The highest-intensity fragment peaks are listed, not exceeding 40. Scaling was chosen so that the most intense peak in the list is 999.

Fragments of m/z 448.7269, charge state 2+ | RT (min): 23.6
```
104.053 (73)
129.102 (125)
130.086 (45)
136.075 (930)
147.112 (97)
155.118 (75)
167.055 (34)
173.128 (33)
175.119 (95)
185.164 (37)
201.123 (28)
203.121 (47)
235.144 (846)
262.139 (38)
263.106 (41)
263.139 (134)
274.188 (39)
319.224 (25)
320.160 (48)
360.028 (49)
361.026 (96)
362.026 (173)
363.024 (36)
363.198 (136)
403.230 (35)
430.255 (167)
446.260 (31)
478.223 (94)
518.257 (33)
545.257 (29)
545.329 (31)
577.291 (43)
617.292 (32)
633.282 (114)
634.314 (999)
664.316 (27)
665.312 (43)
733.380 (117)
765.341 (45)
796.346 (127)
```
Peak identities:
175.119 y1
363.198 y3
478.223 y4
577.291 y5
634.314 y6
733.380 y7
263.139 b2
320.160 b3
617.292 y6-17
235.144 a2
136.075 Y immonium
Assignment: YVGVDSTR
Assignment confidence: 99%
Modified residues: none
Chemical formula: C38H61N11O14
Intensity explained: 66%
Protein: U3 small nucleolar RNA-associated protein 13 C-terminal domain-containing protein (AXG93_1163s1100, A0A176VY47)
Location: 353-360
Species: Marchantia polymorpha
Measured neutral mass: 895.439 Da
Residues whose order the peaks leave open: S6-T7

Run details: The sample analysed here came from Marchantia polymorpha. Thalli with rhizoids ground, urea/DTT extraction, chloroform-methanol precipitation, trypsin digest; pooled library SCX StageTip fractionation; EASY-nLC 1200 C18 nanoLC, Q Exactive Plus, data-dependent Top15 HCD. The sample: run type: fraction series; material: thallus with rhizoids; pooled conditions: Tak-1, Tak-2, Mpfer-1, Mpmri-1; extract: strong cation exchange fractionation; fraction: SCX fraction 5. Enzymatic digestion was performed using trypsin. Instrument: Q Exactive Plus, HCD.